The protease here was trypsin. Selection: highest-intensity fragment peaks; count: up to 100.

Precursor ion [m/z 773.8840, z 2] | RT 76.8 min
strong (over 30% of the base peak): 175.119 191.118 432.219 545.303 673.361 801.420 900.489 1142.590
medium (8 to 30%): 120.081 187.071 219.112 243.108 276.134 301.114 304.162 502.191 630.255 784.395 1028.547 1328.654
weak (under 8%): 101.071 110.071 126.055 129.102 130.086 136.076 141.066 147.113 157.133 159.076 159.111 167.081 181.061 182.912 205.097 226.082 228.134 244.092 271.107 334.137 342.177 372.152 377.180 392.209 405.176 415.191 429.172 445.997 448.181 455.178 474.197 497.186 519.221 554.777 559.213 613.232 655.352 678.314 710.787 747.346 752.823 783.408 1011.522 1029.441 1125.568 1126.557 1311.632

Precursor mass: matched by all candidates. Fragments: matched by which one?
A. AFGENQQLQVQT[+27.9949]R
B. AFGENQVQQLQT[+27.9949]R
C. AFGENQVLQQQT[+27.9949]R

Chosen: B (AFGENQVQQLQT[+27.9949]R). Matched b and y ions stand at 11 for A, 14 for B and 12 for C.

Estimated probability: 0.90
Fragment assignments:
101.071  imm. Q
120.081  imm. F
159.076  int GE-CO
175.119  y1
187.071  int GE
191.118  a2
205.097  int FG
219.112  b2
226.082  int EN-H2O
228.134  int QV
243.108  int NQ
244.092  int EN
276.134  b3
301.114  int GEN
304.162  y2
334.137  int FGE
342.177  int NQV
372.152  int ENQ
377.180  a4
392.209  y6-H2O^2+
405.176  b4
415.191  y3-NH3
429.172  int GENQ
432.219  y3
448.181  int FGEN
502.191  b5-NH3
519.221  b5
545.303  y4
630.255  b6-NH3
655.352  y5-H2O
673.361  y5
783.408  y6-H2O
784.395  y6-NH3
801.420  y6
900.489  y7
1011.522  y8-NH3
1028.547  y8
1125.568  y9-NH3
1142.590  y9
1311.632  y11-NH3
1328.654  y11